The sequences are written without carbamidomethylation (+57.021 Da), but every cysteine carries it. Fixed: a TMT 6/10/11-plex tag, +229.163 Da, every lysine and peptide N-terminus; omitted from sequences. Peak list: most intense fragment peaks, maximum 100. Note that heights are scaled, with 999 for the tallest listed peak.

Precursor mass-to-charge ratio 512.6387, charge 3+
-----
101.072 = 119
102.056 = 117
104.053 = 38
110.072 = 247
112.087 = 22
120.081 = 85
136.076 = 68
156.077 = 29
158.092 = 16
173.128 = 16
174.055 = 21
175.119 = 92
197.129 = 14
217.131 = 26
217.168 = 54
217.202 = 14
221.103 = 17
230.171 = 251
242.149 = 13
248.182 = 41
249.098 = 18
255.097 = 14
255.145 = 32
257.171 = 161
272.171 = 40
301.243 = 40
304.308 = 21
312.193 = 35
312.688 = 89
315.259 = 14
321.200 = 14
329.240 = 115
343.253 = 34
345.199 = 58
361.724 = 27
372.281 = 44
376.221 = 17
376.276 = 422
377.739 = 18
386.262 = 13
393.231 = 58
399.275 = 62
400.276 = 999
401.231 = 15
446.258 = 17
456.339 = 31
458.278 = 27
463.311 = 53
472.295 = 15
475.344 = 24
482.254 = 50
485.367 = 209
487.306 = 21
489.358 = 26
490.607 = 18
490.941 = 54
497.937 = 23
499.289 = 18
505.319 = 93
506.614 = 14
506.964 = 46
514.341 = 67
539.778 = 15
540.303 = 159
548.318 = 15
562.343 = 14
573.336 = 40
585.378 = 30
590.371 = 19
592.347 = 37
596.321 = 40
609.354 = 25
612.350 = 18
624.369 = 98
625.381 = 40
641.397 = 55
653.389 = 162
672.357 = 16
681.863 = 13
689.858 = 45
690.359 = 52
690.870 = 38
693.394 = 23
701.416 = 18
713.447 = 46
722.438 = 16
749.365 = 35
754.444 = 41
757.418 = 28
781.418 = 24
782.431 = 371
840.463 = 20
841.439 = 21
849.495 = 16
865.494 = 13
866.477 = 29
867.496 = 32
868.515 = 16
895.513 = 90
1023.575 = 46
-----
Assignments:
  376.276 y1
  257.171 y2^2
  641.397 y3
  321.200 y3^2
  377.739 y4^2
  393.231 b1
  540.303 b2
  653.389 b3
  782.431 b4
  895.513 b5
  1023.575 b6
  624.369 y3-NH3
  312.688 y3-NH3^2
  506.964 parent-NH3^3
  101.072 immonium Q
  102.056 immonium E
  110.072 immonium H
  120.081 immonium F
  136.076 immonium Y
  230.171 intact tag
Rank 1: YFLELQHK
Reliability: 99%
PTMs: only the fixed ones | Elemental formula: C68[13C]8H116N14[15N]2O17 | Monoisotopic mass: 1534.8913 Da | Error: +1.9 ppm | Share of listed intensity explained: 43% | Bond coverage: 7 of 7 | Protein match: non-specific serine/threonine protein kinase (Mast4, A0ABK0M1X8) | Protein's organism: Rattus norvegicus | Neutral mass: 1534.894 Da | Order not shown by the fragments: none

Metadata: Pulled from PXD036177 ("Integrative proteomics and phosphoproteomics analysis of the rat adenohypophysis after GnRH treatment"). Organism: Rattus norvegicus. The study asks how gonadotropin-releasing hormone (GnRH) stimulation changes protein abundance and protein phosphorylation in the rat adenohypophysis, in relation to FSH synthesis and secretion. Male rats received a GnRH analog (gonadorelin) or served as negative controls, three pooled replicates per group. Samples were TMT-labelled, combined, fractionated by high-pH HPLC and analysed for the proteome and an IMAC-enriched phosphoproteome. Sample conditions: material: adenohypophysis; multiplexed conditions: negative control and GnRH (gonadorelin) treated. The digesting enzyme was trypsin. Data were collected with HCD fragmentation on Q Exactive HF.